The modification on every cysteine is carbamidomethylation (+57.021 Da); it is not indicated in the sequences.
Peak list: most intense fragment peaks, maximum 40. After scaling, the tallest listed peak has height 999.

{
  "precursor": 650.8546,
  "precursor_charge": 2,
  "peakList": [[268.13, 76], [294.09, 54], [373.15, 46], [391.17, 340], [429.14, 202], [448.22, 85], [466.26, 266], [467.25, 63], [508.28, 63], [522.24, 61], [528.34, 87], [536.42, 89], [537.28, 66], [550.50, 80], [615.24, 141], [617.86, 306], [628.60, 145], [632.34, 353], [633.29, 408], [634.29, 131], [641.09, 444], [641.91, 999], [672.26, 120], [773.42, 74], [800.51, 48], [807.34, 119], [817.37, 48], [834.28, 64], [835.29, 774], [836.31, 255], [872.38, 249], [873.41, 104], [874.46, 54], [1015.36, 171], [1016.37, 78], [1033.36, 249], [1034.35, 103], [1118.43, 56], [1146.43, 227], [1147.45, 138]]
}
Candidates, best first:
  R(+10)FDVSGYPTLK(+8) (50%)
  R(+10)FDVSGYPTIK(+8) (50%)
Precursor neutral mass: 1299.695 Da
Explained peaks (best match): 268.13 is y2, 429.14 is b3, 448.22 is y4-H2O, 466.26 is y4, 467.25 is y4 13C, 528.34 is b4, 615.24 is b5, 641.91 is p-H2O²⁺, 672.26 is b6, 773.42 is y7, 807.34 is a7, 817.37 is b7-H2O, 835.29 is b7, 836.31 is b7 13C, 872.38 is y8, 873.41 is y8 13C, 1015.36 is b9-H2O, 1033.36 is b9, 1034.35 is b9 13C, 1118.43 is a10, 1146.43 is b10, 1147.45 is b10 13C

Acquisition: Species sampled: Homo sapiens. Experimental condition: strain: 293T; material: cell lysate; extract: streptavidin affinity purification. The protease here was trypsin. Spectrometer: LTQ Orbitrap Velos. Fragment tolerance: 0.5 m/z.